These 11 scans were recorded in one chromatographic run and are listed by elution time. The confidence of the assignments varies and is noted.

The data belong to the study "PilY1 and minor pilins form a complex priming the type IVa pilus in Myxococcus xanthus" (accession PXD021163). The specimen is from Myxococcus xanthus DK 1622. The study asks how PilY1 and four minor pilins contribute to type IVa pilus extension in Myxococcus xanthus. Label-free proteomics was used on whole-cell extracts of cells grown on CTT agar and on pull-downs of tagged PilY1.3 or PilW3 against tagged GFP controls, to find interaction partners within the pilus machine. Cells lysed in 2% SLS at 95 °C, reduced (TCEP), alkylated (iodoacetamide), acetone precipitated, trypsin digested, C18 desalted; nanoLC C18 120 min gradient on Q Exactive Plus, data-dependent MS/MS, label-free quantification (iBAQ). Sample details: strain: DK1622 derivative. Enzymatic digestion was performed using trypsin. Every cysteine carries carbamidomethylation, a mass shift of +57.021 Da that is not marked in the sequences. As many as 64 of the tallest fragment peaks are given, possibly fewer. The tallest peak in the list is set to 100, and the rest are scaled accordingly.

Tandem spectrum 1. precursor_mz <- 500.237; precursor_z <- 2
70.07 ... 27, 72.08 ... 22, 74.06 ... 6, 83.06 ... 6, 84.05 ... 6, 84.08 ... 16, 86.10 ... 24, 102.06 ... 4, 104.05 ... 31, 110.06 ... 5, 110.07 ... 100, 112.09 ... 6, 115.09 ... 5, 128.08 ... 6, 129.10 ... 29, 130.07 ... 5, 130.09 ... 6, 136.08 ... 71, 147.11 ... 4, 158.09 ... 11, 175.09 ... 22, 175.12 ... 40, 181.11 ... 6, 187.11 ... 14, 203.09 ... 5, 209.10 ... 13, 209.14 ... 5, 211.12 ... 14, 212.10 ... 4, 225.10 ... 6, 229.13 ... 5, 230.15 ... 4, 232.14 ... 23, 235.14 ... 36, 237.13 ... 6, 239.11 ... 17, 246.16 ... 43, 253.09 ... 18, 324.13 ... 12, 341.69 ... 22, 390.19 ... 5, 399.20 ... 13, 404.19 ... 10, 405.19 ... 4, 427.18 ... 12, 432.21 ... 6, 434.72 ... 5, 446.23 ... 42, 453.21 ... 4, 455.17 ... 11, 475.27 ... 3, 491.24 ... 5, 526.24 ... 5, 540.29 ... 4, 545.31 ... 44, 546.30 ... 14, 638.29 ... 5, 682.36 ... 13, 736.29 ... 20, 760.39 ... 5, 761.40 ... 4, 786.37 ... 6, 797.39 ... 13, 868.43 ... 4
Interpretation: MADHVAEAR
Chance of being right: 99%
Assignments:
72.08 imm(V)
84.05 imm(E-H2O)
102.06 imm(E)
104.05 imm(M)
110.07 imm(H)
112.09 imm(R-NH3)
158.09 y1-NH3
175.09 a2
175.12 y1
203.09 b2
209.14 int(HV-CO)
225.10 int(DH-CO)
229.13 y2-NH3
237.13 int(HV)
246.16 y2
253.09 int(DH)
324.13 int(ADH)
341.69 y6^2+
390.19 y7-H2O^2+
399.20 y7^2+
427.18 a4
434.72 y8^2+
446.23 y4
455.17 b4
545.31 y5
682.36 y6
797.39 y7
868.43 y8

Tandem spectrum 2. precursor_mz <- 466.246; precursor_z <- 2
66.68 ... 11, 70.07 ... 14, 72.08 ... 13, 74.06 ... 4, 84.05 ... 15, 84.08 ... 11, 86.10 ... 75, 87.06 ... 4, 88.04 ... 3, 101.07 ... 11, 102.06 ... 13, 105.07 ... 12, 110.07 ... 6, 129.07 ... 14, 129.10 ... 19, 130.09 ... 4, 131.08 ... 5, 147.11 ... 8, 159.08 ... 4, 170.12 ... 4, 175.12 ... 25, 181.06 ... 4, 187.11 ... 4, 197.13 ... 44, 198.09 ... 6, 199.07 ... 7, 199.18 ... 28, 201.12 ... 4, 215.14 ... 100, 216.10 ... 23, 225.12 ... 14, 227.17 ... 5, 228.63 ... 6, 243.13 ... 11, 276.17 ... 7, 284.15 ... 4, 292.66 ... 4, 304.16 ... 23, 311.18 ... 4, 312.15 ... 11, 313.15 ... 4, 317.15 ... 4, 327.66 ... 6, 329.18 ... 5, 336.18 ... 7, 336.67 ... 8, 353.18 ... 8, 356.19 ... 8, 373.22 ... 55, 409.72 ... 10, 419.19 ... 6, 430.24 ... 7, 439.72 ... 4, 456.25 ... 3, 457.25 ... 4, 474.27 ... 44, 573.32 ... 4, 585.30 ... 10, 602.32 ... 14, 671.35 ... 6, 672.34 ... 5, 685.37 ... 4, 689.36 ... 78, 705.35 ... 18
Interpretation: EISQTPTR
Chance of being right: 99%
From protein: Phosphomethylpyrimidine synthase (thiC, Q1D4L3)
Species: Myxococcus xanthus
Assignments:
70.07 imm(P)
74.06 imm(T)
84.05 imm(E-H2O)
86.10 imm(L/I)
101.07 imm(Q)
102.06 a1
175.12 y1
198.09 int(SQ-H2O)
201.12 int(IS)
215.14 a2
216.10 int(SQ)
225.12 b2-H2O
228.63 y4-H2O^2+
243.13 b2
276.17 y2
292.66 y5-H2O^2+
312.15 b3-H2O
317.15 int(SQT)
329.18 int(ISQ)
336.18 y6-H2O^2+
336.67 y6-NH3^2+
356.19 y3-NH3
373.22 y3
456.25 y4-H2O
474.27 y4
585.30 y5-NH3
602.32 y5
671.35 y6-H2O
689.36 y6

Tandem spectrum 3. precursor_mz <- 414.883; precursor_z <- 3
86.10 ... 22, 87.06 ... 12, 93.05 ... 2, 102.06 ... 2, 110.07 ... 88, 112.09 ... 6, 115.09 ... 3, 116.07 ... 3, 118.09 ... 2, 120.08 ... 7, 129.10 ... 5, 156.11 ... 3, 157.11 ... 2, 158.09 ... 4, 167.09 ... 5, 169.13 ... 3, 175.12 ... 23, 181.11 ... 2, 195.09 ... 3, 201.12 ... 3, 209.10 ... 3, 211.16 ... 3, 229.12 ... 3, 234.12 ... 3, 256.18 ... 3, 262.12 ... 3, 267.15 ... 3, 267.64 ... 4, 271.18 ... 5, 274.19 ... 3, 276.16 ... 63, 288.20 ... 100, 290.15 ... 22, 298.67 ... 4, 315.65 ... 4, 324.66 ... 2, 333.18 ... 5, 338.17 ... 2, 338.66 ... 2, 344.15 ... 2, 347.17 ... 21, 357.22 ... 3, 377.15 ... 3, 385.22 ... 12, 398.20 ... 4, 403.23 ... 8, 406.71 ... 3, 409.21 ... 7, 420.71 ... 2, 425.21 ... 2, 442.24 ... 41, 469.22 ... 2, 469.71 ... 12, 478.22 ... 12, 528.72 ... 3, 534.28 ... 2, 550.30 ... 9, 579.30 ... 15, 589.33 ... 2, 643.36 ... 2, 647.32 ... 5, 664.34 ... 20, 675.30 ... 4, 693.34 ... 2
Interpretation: RVEGHNFDIR
Chance of being right: 99%
From protein: Protein translocase subunit SecA (secA, Q1D1H8)
Species: Myxococcus xanthus
Assignments:
86.10 imm(L/I)
87.06 imm(N)
102.06 imm(E)
110.07 imm(H)
112.09 imm(R-NH3)
120.08 b2-NH3^2+
157.11 y1-H2O
158.09 y1-NH3
167.09 int(GH-CO)
175.12 y1
195.09 int(GH)
201.12 int(VE-CO)
229.12 int(VE)
234.12 int(NF-CO)
256.18 b2
262.12 int(NF)
271.18 y2-NH3
288.20 y2
290.15 b5^2+
338.17 b6-H2O^2+
338.66 b6-NH3^2+
347.17 b6^2+
357.22 a3
377.15 int(NFD)
385.22 b3
403.23 y3
409.21 parent-NH3^3+
420.71 b7^2+
425.21 b4-NH3
442.24 b4
469.22 b8-H2O^2+
469.71 b8-NH3^2+
478.22 b8^2+
550.30 y4
579.30 b5
647.32 y5-NH3
664.34 y5
693.34 b6

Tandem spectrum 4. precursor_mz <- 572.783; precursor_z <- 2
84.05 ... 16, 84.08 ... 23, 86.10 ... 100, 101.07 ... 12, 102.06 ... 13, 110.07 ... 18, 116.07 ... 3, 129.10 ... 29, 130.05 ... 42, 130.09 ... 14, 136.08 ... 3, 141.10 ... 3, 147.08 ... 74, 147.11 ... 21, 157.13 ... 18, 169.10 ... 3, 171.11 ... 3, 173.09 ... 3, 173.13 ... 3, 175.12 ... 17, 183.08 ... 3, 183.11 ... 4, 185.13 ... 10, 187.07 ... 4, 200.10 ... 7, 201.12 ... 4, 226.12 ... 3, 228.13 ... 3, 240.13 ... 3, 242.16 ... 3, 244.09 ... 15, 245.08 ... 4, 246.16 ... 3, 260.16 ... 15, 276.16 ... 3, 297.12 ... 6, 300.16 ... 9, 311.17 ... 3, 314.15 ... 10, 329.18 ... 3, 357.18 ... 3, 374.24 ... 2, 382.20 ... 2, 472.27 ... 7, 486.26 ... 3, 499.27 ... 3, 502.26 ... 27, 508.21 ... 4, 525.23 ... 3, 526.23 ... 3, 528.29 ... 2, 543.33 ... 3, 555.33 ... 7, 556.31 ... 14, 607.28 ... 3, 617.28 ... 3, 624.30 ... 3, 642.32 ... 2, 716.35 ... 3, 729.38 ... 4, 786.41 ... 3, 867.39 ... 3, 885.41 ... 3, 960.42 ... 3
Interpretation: QAGGQTVGGEIQ
Chance of being right: 90%
From protein: PilH (pilH, O30385)
Species: Myxococcus xanthus
Assignments:
84.05 imm(E-H2O)
86.10 imm(L/I)
101.07 a1
102.06 imm(E)
130.05 y1-NH3
147.08 y1
173.13 int(TV-CO)
183.08 b2-NH3
183.11 int(TV-H2O)
187.07 int(GE)
200.10 b2
201.12 int(TV)
244.09 int(GGE)
260.16 y2
297.12 b4-NH3
300.16 int(GEI)
311.17 int(QTV-H2O)
314.15 b4
329.18 int(QTV)
357.18 int(GGEI)
526.23 b6-NH3
624.30 b7-H2O
642.32 b7
867.39 b10-H2O
885.41 b10

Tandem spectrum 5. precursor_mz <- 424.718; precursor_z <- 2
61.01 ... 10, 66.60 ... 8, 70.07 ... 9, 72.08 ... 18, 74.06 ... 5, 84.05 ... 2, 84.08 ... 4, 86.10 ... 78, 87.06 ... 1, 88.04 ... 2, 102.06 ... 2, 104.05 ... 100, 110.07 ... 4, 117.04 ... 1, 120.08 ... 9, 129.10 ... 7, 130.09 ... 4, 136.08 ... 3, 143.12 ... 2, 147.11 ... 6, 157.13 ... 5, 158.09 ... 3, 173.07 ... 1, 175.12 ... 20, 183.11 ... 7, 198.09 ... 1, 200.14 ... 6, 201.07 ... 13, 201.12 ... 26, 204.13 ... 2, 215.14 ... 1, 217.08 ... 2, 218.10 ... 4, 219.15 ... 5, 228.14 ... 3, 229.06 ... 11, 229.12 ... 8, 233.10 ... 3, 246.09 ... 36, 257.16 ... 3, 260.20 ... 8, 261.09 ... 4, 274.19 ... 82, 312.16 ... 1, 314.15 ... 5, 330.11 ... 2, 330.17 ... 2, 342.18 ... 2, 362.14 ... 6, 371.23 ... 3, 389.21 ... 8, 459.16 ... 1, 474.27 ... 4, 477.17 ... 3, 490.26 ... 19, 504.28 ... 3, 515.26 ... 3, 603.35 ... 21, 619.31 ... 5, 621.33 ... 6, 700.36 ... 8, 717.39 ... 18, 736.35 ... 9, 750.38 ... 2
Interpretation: MNITDVR
Chance of being right: 99%
From protein: Putative septation protein SpoVG (spoVG, Q1D295)
Species: Myxococcus xanthus
Assignments:
72.08 imm(V)
74.06 imm(T)
86.10 imm(L/I)
87.06 imm(N)
88.04 imm(D)
104.05 imm(M)
158.09 y1-NH3
175.12 y1
200.14 int(NI-CO)
215.14 int(IT)
217.08 int(TD)
218.10 a2
228.14 int(NI)
229.06 b2-NH3
246.09 b2
257.16 y2-NH3
274.19 y2
312.16 int(ITD-H2O)
330.17 int(ITD)
389.21 y3
490.26 y4
603.35 y5
700.36 y6-NH3
717.39 y6

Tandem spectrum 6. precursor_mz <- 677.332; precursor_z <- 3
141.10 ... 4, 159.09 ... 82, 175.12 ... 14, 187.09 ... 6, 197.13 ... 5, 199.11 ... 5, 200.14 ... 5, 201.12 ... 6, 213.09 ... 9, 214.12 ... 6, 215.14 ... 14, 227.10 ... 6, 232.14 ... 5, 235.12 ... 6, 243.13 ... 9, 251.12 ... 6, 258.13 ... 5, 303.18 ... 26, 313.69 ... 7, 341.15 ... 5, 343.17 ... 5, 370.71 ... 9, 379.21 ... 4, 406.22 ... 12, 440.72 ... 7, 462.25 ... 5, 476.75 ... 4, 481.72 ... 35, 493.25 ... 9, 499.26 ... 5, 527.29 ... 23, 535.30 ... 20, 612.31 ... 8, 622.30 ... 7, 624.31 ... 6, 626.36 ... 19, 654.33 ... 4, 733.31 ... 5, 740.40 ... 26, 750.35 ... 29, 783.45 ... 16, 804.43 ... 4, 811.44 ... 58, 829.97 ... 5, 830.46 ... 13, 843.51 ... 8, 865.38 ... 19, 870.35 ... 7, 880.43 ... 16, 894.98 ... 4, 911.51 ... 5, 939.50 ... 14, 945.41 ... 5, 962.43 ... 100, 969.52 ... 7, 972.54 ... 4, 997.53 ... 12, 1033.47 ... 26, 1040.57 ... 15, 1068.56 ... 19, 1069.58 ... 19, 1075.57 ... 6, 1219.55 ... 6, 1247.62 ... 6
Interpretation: RADALVNAWAPDQENFGR
Chance of being right: 99%
From protein: Imelysin-like domain-containing protein (MXAN_5025, Q1D2E3)
Species: Myxococcus xanthus
Assignments:
159.09 imm(W)
175.12 y1
213.09 int(PD)
214.12 int(VN)
232.14 y2
258.13 int(AW)
313.69 b6^2+
341.15 int(PDQ)
343.17 b3
370.71 b7^2+
379.21 y3
406.22 b8^2+
481.72 y8^2+
493.25 y4
527.29 b5
622.30 y5
626.36 b6
740.40 b7
750.35 y6
811.44 b8
865.38 y7
945.41 y8-NH3
962.43 y8
969.52 a9
997.53 b9
1033.47 y9
1040.57 a10
1068.56 b10
1219.55 y10

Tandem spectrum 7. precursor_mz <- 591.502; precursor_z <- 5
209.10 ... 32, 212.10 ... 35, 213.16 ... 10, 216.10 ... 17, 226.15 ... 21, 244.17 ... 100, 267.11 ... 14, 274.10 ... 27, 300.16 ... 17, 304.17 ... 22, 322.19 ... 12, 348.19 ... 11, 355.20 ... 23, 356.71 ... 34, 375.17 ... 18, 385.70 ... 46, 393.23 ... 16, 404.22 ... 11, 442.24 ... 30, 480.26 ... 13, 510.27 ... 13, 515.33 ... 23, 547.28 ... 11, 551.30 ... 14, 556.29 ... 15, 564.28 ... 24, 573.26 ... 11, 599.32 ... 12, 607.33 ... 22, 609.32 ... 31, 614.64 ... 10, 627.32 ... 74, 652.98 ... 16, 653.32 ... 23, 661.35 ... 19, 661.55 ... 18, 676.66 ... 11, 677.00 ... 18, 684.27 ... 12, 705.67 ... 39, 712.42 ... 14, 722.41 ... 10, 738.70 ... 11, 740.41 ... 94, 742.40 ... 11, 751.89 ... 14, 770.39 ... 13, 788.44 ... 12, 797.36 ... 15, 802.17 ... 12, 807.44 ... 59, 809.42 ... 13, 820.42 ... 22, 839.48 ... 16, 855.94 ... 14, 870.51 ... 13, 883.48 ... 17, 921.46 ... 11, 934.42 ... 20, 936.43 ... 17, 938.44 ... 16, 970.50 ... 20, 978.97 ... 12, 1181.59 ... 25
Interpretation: AIAHSFLVSADMAHAIHPNYPSLHEPK
Chance of being right: 99%
From protein: M18 family aminopeptidase (MXAN_2382, Q1D9S1)
Species: Myxococcus xanthus
Assignments:
209.10 int(AH)
212.10 int(PN)
213.16 int(LV)
226.15 y2-H2O
244.17 y2
267.11 int(HE)
274.10 int(SAD)
322.19 int(IAH)
348.19 int(SFL)
355.20 y3-H2O
375.17 int(PNY)
393.23 b4
404.22 y7^2+
480.26 b5
510.27 y4
547.28 y14^3+
564.28 int(PSLHE)
609.32 b6-H2O
614.64 y16^3+
627.32 b6
652.98 y17^3+
653.32 y17^3+ iso1
676.66 y18^3+
677.00 y18^3+ iso1
705.67 y19^3+
712.42 a7
722.41 b7-H2O
738.70 y20^3+
740.41 b7
751.89 y13^2+
807.44 y7
809.42 b16-H2O^2+
820.42 y14^2+
839.48 b8
855.94 y15^2+
921.46 y16^2+
970.50 y8
978.97 y17^2+
1181.59 y10

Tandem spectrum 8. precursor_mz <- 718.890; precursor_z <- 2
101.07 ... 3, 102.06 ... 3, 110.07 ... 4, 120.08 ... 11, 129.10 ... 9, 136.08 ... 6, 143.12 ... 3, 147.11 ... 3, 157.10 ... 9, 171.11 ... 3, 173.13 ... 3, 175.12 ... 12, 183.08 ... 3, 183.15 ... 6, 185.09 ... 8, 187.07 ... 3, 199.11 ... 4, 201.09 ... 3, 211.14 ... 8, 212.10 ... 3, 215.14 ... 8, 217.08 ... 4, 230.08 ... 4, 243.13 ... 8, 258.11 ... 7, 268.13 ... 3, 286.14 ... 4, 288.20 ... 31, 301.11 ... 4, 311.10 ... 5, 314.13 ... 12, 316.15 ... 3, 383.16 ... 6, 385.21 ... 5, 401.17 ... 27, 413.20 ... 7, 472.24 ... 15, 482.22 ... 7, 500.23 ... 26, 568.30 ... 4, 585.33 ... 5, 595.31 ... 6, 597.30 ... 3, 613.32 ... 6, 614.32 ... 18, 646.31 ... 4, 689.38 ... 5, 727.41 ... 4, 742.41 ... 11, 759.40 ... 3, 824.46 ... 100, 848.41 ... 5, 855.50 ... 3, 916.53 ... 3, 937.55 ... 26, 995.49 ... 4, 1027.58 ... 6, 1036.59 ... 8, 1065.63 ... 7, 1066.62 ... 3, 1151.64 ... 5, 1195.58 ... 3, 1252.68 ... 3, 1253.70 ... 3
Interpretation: SPTDVLPLPGGDIR
Chance of being right: 99%
From protein: Glycerol-3-phosphate dehydrogenase (glpD, Q1CVY1)
Species: Myxococcus xanthus
Assignments:
157.10 a2
171.11 int(PT-CO)
175.12 y1
183.15 int(LP-CO)
185.09 b2
199.11 int(PT)
211.14 int(LP)
212.10 int(PGG)
217.08 int(TD)
268.13 b3-H2O
286.14 b3
288.20 y2
314.13 int(PTD)
316.15 int(TDV)
383.16 b4-H2O
401.17 b4
413.20 int(PTDV)
472.24 a5
482.22 b5-H2O
500.23 b5
585.33 a6
595.31 b6-H2O
597.30 y6-NH3
613.32 b6
614.32 y6
727.41 y7
824.46 y8
937.55 y9
1151.64 y11
1252.68 y12
Apparently also in the isolation window: EAGLPLLPGSPGTVK [z=2] - y1 147.11, b2 201.09, b3 258.11, y8 742.41, y9 855.50, y11 1065.63

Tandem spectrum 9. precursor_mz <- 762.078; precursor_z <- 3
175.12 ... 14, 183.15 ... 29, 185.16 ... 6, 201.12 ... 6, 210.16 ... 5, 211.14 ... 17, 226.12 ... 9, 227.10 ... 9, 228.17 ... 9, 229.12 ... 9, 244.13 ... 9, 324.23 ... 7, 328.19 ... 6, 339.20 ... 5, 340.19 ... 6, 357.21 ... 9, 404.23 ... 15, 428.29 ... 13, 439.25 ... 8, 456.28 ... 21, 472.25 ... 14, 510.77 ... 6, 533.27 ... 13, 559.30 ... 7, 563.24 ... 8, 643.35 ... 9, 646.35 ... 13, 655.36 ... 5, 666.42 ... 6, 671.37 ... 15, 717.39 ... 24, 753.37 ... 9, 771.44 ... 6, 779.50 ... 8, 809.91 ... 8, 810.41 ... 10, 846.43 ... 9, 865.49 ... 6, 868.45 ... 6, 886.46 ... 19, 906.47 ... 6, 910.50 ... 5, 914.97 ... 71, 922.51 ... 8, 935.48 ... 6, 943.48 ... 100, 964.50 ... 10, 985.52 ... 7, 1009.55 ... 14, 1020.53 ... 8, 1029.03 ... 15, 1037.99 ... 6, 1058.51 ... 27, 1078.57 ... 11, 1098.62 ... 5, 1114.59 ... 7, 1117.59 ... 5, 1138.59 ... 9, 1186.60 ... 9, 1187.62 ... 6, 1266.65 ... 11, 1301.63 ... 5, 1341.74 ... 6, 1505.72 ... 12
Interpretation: KVEVPLLGFDKDPEALEAASR
Chance of being right: 99%
From protein: THUMP domain/methyltransferase domain protein (MXAN_1458, Q1DCA8)
Species: Myxococcus xanthus
Assignments:
175.12 y1
201.12 int(VE-CO)
210.16 b2-H2O
211.14 b2-NH3
227.10 int(PE)
228.17 b2
229.12 int(VE)
244.13 int(DK)
324.23 int(PLL)
328.19 int(VEV)
339.20 b3-H2O
340.19 b3-NH3
357.21 b3
404.23 y4
428.29 a4
439.25 b4-NH3
456.28 b4
472.25 y9^2+
533.27 y5
643.35 y18^3+
646.35 y6
666.42 b6
671.37 b12^2+
717.39 y7
753.37 y14^2+
779.50 b7
809.91 y15^2+
810.41 y15^2+ iso1
846.43 y8
906.47 y17-NH3^2+
914.97 y17^2+
943.48 y9
964.50 y18^2+
1029.03 y19^2+
1058.51 y10
1078.57 y20^2+
1098.62 b10
1186.60 y11
1301.63 y12
1341.74 b12
1505.72 y14

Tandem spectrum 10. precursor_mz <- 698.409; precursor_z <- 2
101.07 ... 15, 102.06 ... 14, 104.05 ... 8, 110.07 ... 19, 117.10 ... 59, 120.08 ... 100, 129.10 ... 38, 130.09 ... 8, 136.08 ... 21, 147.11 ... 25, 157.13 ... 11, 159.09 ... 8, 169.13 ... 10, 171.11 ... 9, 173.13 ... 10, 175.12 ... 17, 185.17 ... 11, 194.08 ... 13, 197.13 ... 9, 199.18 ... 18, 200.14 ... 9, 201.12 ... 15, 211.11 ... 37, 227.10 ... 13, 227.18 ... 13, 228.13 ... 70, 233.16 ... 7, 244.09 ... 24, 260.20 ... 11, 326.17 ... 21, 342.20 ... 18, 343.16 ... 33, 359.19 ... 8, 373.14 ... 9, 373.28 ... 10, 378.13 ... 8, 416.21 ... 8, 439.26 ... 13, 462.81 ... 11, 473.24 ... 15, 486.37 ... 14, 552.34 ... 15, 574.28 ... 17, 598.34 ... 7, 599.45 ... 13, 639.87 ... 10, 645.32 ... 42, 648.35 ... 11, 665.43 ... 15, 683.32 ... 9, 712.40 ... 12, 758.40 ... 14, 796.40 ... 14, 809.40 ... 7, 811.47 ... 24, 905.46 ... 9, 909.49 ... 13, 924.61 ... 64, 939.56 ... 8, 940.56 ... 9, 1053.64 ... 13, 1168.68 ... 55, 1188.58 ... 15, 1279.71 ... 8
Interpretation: VQDEPEVLLLLK
Chance of being right: 50%
Other candidates: VQDEPEVLLILK (50%)
These differ only by I and L, which have the same mass.
Assignments (first sequence):
101.07 imm(Q)
102.06 imm(E)
129.10 y1-H2O
130.09 y1-NH3
147.11 y1
200.14 a2
211.11 b2-NH3
228.13 b2
260.20 y2
326.17 int(PEV)
342.20 int(EVL)
343.16 b3
373.14 int(QDE)
373.28 y3
439.26 int(PEVL)
462.81 y8^2+
486.37 y4
552.34 int(PEVLL)
599.45 y5
639.87 y11-H2O^2+
665.43 int(PEVLLL)
924.61 y8
1168.68 y10
1279.71 y11-NH3
Apparently also in the isolation window: KGLLDAGGVFDDFIATGGPDK [z=3] - y3 359.19, y4 416.21, y5 473.24, y6 574.28, y7 645.32, b8 712.40, y8 758.40, b9 811.47, b12 1188.58

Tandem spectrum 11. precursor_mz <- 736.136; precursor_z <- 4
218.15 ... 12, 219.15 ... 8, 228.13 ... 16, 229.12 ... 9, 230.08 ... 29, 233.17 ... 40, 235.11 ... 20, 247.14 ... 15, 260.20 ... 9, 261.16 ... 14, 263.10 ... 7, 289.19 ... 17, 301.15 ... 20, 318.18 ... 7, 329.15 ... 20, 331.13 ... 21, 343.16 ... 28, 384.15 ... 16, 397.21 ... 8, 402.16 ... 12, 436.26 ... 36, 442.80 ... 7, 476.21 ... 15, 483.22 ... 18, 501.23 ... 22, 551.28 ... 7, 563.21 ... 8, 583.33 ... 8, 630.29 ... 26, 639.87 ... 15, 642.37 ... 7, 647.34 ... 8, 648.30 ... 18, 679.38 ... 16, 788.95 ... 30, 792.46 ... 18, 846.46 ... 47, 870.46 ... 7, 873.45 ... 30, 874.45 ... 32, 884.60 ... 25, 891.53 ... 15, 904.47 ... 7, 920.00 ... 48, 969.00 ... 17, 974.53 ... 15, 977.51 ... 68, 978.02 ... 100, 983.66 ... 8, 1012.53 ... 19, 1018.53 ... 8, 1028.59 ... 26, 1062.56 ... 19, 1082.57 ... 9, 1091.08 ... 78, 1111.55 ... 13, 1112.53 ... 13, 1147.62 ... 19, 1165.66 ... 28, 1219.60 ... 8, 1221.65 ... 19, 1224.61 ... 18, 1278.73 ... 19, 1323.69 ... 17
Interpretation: ATGGDVFLGGIDFDNAIIHHVLKDFAAK
Chance of being right: 99%
From protein: Hsp70 family protein (HNV28_31390, A0A4Y6CB48)
Species: Myxococcus xanthus
Assignments:
218.15 y2
219.15 int(VF-CO)
228.13 int(LGG)
229.12 int(ID)
230.08 int(DN)
233.17 int(FL-CO)
235.11 int(DF-CO)
247.14 int(VF)
261.16 int(FL)
263.10 int(DF)
289.19 y3
318.18 int(FLG)
329.15 int(GGDV)
331.13 int(TGGD)
343.16 int(GGID)
384.15 b5-H2O
402.16 b5
436.26 y4
483.22 b6-H2O
501.23 b6
551.28 y5
583.33 y10^2+
630.29 b7-H2O
639.87 y11^2+
648.30 b7
679.38 y6
788.95 y14^2+
792.46 y7
846.46 y15^2+
891.53 y8
920.00 y16^2+
969.00 y17-NH3^2+
977.51 y17^2+
978.02 y17^2+ iso1
1028.59 y9
1062.56 y19^2+
1082.57 y20-NH3^2+
1091.08 y20^2+
1147.62 y21^2+
1165.66 y10
1278.73 y11